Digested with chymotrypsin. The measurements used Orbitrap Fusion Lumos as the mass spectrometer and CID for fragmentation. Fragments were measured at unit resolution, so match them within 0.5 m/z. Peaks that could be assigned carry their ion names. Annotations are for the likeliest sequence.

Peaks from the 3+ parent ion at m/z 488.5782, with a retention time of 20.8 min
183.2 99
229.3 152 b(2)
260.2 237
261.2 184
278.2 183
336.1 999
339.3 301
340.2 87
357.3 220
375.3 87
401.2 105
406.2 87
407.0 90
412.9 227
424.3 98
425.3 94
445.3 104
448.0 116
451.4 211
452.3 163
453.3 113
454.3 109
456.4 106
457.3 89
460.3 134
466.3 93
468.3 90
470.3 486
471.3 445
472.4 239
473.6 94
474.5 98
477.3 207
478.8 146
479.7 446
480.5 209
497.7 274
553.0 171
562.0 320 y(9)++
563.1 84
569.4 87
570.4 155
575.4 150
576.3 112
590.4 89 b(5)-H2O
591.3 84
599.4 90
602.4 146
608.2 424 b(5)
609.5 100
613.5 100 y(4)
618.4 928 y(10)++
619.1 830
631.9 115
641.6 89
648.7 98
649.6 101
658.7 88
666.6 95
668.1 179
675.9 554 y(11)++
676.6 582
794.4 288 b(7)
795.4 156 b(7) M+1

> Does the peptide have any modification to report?
None.

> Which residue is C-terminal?
Phenylalanine (F).

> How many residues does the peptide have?
It has 12 residues.

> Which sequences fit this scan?
LDIEHADGKRYF (confidence 99%)

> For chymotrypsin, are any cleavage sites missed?
2, C-terminal to L1 and Y11.

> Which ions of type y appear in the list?
y4, y9, y10 and y11.